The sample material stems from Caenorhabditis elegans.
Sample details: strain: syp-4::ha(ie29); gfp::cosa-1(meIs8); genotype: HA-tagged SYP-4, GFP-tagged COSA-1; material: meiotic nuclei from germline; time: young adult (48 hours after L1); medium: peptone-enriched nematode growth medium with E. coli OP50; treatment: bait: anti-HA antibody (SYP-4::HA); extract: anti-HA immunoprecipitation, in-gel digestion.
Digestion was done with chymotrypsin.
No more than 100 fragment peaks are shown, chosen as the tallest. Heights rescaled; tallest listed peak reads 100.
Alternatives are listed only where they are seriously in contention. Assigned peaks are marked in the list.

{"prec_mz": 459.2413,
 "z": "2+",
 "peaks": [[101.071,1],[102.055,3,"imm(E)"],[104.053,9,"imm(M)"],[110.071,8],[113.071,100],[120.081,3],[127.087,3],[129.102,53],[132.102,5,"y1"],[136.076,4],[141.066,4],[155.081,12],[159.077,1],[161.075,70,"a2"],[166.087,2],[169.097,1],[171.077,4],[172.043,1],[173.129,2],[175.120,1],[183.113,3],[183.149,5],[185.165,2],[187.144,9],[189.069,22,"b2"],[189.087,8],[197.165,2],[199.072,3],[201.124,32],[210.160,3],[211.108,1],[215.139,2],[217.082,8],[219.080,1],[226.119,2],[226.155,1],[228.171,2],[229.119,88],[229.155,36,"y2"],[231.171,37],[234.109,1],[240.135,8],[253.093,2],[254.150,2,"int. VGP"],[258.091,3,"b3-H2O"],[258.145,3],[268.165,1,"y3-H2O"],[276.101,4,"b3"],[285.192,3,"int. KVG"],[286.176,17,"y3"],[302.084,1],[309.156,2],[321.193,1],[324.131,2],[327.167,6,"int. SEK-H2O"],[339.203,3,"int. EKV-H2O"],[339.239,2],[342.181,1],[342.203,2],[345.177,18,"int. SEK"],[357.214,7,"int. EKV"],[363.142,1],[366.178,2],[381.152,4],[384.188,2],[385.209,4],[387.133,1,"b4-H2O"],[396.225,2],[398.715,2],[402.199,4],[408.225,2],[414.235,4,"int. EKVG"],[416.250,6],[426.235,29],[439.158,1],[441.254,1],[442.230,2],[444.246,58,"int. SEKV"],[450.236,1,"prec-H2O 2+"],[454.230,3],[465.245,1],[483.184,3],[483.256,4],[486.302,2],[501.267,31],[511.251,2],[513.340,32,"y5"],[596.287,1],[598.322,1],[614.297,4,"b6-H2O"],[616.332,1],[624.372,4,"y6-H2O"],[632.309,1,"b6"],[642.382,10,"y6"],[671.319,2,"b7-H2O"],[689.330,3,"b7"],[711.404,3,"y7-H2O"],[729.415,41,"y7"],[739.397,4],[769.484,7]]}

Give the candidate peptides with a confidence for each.
- GMSEKVGPL | 0.99

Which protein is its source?
AFG3-like protein spg-7 (spg-7, Q9N3T5), residues 650 to 658.